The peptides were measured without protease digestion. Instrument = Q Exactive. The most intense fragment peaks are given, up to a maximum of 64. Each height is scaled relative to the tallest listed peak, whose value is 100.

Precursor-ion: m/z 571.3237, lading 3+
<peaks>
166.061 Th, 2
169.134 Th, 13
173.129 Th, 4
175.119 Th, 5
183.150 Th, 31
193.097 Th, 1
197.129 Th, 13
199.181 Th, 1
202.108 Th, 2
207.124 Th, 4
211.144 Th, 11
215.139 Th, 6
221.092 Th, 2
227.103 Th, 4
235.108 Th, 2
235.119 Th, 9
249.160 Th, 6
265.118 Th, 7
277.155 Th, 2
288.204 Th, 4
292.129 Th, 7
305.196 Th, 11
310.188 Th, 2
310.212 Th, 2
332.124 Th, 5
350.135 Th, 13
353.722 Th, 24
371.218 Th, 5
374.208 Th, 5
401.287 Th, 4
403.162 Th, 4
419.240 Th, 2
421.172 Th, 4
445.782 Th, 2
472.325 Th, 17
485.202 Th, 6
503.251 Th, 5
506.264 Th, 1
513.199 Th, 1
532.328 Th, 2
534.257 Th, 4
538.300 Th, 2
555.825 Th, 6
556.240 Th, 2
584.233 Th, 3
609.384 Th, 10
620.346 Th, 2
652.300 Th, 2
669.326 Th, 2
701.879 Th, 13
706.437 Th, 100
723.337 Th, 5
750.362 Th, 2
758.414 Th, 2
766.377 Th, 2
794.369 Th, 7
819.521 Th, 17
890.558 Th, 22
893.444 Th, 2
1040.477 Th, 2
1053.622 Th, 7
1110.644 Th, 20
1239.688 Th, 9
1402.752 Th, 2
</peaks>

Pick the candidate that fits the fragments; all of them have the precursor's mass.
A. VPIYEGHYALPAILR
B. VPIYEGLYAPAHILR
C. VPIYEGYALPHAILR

Result: C, VPIYEGYALPHAILR. Matching b and y ions: 14 for A, 17 for B and 22 for C.

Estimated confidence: 99%
Fragment assignments: y6 (706.437), int(PI-CO) (183.150), y6^2+ (353.722), y8 (890.558), y10 (1110.644), y4 (472.325), y7 (819.521), int(YEG) (350.135), b2 (197.129), y12^2+ (701.879), a2 (169.134), int(PI) (211.144), y5^2+ (305.196), y5 (609.384), int(PH) (235.119), y11 (1239.688), int(GYA) (292.129), y9 (1053.622), int(IY-CO) (249.160), y10^2+ (555.825), int(YEG-H2O) (332.124), int(PIYE) (503.251), int(PIY) (374.208), y1 (175.119), int(PIYEGY) (723.337), y2 (288.204), int(EGYA) (421.172), y3 (401.287), int(PH-CO) (207.124), y14^3+ (538.300), int(ALPH) (419.240), y11^2+ (620.346), int(IY) (277.155), b3 (310.212), y12 (1402.752), y13^2+ (758.414), y8^2+ (445.782), int(YA) (235.108), b8 (893.444), int(PHAIL) (532.328), int(GY) (221.092), int(GY-CO) (193.097), int(YEGY) (513.199)